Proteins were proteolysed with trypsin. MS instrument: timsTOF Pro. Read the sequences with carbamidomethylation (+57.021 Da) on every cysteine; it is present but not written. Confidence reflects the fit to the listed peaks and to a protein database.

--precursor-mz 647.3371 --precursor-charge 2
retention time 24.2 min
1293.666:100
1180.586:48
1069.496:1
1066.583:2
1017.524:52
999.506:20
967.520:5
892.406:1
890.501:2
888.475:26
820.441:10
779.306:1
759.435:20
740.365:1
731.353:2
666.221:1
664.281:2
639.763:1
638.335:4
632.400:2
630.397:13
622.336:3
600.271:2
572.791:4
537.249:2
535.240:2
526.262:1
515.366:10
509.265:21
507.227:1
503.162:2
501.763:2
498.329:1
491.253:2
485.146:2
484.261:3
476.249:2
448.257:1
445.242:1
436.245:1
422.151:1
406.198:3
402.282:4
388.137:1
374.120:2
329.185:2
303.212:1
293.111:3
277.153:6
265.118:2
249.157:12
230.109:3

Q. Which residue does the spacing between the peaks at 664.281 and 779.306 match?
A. Between the peaks lies a gap of 115.025, matching aspartate (D), for which the residue mass is 115.027.

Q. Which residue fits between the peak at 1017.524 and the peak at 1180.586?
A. Peak-to-peak difference 163.062; matches tyrosine (Y), residue mass 163.063.

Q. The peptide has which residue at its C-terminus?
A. Arginine (R)

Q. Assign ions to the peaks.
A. y2 = 303.212, y3 = 402.282, y4 = 515.366, y5 = 630.397, y6 = 759.435, y7 = 888.475, y8 = 1017.524, y8²⁺ = 509.265, y9 = 1180.586, b2 = 277.153, b3 = 406.198, b4 = 535.240, b5 = 664.281, b6 = 779.306, b7 = 892.406, y8-H2O = 999.506, a2 = 249.157, p-H2O²⁺ = 638.335, p = 1293.666, int(YE-CO) = 265.118, int(YE) = 293.111, int(EED) = 374.120, int(EEE) = 388.137, int(EEED) = 503.162

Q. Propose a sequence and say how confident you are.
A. IYEEEDLVKR
Reliability: 0.99

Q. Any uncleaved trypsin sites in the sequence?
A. 1 skipped, after K9.

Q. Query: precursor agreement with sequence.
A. Since the calculated m/z is 647.3379, the error works out to -1.2 ppm.

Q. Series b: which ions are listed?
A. b2, b3, b4, b5, b6 and b7.

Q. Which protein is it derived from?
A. Ribonuclease E (rne, A0A0H3CAR6), residues 265 to 274.